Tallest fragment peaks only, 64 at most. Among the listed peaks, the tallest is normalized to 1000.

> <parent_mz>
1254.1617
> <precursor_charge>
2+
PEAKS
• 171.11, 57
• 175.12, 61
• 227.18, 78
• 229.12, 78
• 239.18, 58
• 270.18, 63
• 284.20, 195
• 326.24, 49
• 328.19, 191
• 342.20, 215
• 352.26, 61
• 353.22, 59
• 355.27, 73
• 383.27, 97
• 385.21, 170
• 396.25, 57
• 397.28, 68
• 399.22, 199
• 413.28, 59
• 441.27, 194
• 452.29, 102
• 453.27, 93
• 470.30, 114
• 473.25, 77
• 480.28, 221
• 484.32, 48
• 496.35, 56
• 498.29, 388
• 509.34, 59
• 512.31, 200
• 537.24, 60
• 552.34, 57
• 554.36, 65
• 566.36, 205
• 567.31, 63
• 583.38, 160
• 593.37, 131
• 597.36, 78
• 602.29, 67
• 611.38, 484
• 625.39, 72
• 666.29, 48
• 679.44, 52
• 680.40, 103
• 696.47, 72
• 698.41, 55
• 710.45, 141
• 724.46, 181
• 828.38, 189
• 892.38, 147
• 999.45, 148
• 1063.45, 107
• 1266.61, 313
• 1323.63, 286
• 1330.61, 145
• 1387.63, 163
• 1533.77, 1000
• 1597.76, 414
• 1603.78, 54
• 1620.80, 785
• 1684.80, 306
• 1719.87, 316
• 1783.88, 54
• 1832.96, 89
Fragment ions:
- 1533.77: y15-CH4SO
- 1620.80: y16-CH4SO
- 611.38: b6
- 1597.76: y15
- 498.29: b5
- 1719.87: y17-CH4SO
- 1266.61: y12-CH4SO
- 1684.80: y16
- 1323.63: y13-CH4SO
- 480.28: b5-H2O
- 342.20: int. DLL
- 284.20: b3
- 441.27: int. IVDL
- 328.19: int. IVD
- 828.38: y7-CH4SO
- 724.46: b7
- 385.21: int. GIVD
- 1387.63: y13
- 583.38: a6
- 999.45: y9-CH4SO
- 892.38: y7
- 1330.61: y12
- 593.37: b6-H2O
- 470.30: a5
- 1063.45: y9
- 383.27: b4
- 1832.96: y18-CH4SO
- 473.25: y4-CH4SO
- 355.27: a4
- 696.47: a7
- 602.29: y5-CH4SO
- 270.18: int. GIV
- 175.12: y1
- 537.24: y4
- 413.28: int. LLVS
- 171.11: b2
- 1783.88: y17
- 326.24: int. LLV
- 666.29: y5
Peptide call: LGIVDLLVSPLGPGLGNPEENTM(ox)R
P(correct): 99%
Other possibilities: none close
Modifications: oxidation on M23 | Formula: C109H183N29O36S | Monoisotopic mass: 2506.3101 Da | Error: -0.5 ppm

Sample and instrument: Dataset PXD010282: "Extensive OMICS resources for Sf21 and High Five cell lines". Species in the dataset: Spodoptera frugiperda and Trichoplusia ni. The sample: strain: Sf21; material: cells; extract: tryptic peptides, high pH reversed-phase prefractionated; method: MaxQuant Andromeda peak list, HCD FTMS. enzyme=trypsin. The software merged each recognised isotope cluster into one peak at charge 1.